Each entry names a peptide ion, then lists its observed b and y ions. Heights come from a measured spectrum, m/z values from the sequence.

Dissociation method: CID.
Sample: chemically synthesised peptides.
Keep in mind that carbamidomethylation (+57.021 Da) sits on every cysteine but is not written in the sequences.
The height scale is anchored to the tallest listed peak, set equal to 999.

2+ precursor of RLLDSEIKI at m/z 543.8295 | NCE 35
827.462 999 b7; 714.378 629 b6; 498.303 360 b4; 373.281 230 y3; 589.356 190 y5; 260.197 180 y2
955.557 80 b8; 478.282 50 b8^2; 465.779 20 y8^2; 585.336 20 b5; 383.277 10 b3

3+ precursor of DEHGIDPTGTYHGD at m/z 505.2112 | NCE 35
433.188 999 b8^2; 424.183 818 y8^2; 593.754 672 b11^2; 491.188 599 y4; 649.258 599 y6; 667.268 472 b6
690.794 418 b13^2; 461.699 309 b9^2; 481.696 309 y9^2; 552.241 200 b5; 592.236 200 y5; 382.136 182 b3
439.157 164 b4; 566.749 164 y11^2; 635.278 164 y12^2; 382.664 127 b7^2; 325.132 109 y6^2; 699.800 109 y13^2
245.077 91 b2; 334.138 91 b6^2; 328.125 73 y3; 512.223 73 b10^2; 662.284 73 b12^2; 865.369 73 b8
191.066 54 y2; 538.238 54 y10^2; 375.656 36 y7^2; 750.305 36 y7; 847.358 36 y8; 296.622 18 y5^2
764.321 18 b7

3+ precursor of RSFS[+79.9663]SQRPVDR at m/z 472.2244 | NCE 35
620.777 999 b10^2; 175.119 699 y1; 486.267 579 y4; 629.782 539 y10^2; 586.266 410 y9^2; 563.264 190 b9^2
385.717 100 y6^2; 244.140 90 b2; 290.146 40 y2; 321.688 40 y5^2; 389.214 40 y3; 558.207 40 b4
391.209 20 b3; 770.427 20 y6; 387.153 10 b6^2; 513.729 10 b8^2; 645.239 10 b5; 773.298 10 b6

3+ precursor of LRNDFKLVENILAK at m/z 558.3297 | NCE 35
587.863 999 y10^2; 499.262 728 b4; 786.472 375 y7; 444.318 354 y4; 687.404 333 y6; 899.556 333 y8
646.331 270 b5; 774.426 219 b6; 493.793 125 b8^2; 514.329 125 y9^2; 763.938 94 b13^2; 728.420 73 b12^2
671.878 62 b11^2; 387.716 52 b6^2; 450.282 52 y8^2; 615.336 52 b10^2; 331.234 42 y3; 702.398 42 y12^2
218.150 31 y2; 887.510 31 b7; 270.192 21 b2; 344.205 21 y6^2; 384.235 21 b3; 645.377 21 y11^2
323.669 10 b5^2; 393.740 10 y7^2; 986.578 10 b8